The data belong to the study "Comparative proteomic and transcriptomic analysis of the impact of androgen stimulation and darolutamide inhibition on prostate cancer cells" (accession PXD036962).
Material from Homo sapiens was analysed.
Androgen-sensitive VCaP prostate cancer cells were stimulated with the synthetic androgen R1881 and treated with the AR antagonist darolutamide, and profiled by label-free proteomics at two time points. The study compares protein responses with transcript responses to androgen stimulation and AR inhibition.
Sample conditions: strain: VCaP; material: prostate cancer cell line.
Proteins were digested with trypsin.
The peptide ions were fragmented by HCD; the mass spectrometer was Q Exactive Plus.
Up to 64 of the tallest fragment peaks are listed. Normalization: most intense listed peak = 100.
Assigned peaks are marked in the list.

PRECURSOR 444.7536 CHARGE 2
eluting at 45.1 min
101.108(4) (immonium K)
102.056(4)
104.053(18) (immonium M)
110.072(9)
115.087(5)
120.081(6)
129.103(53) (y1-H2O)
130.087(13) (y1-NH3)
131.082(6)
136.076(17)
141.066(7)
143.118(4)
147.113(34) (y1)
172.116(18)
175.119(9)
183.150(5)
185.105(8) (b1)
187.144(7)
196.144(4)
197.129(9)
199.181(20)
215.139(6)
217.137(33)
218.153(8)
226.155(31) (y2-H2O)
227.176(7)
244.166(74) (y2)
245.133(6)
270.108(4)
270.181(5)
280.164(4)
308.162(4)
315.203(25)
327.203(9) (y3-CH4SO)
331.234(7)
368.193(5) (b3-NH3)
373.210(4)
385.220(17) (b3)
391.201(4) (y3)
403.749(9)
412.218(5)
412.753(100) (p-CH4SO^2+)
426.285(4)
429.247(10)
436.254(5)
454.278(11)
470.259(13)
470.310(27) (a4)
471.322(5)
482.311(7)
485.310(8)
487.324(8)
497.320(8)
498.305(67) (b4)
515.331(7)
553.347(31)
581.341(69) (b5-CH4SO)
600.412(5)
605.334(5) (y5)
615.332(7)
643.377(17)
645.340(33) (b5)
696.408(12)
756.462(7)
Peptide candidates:
#1 (fo)-RVTIM(ox)PK (prob. 90%)
Calculated monoisotopic mass: 887.4899 Da
Precursor error: +3.1 ppm
Intensity explained: 57%
Precursor neutral mass: 887.493 Da
Stretches of unproven order: none